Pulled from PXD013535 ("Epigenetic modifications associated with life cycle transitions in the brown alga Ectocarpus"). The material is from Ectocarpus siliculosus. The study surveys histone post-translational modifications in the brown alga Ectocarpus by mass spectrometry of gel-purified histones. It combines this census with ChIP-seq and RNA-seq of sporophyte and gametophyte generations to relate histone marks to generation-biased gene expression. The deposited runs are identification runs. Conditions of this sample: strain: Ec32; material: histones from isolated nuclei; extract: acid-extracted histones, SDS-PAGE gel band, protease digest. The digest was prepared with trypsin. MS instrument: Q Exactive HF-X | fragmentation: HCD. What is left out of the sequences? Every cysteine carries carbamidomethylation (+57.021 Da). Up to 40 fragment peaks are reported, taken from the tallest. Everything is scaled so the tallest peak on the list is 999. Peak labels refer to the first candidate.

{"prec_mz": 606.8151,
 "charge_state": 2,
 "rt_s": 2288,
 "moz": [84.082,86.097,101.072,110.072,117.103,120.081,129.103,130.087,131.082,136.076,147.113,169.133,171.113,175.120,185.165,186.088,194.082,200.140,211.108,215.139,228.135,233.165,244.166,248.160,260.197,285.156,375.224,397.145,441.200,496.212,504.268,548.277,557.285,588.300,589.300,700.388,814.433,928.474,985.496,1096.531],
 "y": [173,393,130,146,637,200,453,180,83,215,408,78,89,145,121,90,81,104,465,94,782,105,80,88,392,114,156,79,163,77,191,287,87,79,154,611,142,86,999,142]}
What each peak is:
84.082  Imm-K-17
86.097  Imm-L/I
101.072  Imm-Q
129.103  y1-18
130.087  y1-17
147.113  y1
186.088  internal-QG
200.140  a2
211.108  b2-17
228.135  b2
260.197  y2
285.156  b3
375.224  y3
441.200  internal-PVED
496.212  b5-17
504.268  y4
548.277  y10-18^2
557.285  y10^2
700.388  y6
814.433  y7
928.474  y8
985.496  y9
1096.531  y10-17
Candidates, best first:
  VQGNNPVEDLK | 99%
PTMs: none | Chemical formula: C51H85N15O19 | Intensity explained: 73% | Cleavages seen: 9 of 10 | Taxon: Ectocarpus siliculosus | Measured neutral mass: 1211.616 Da | Residues the ladder does not order: P6-V7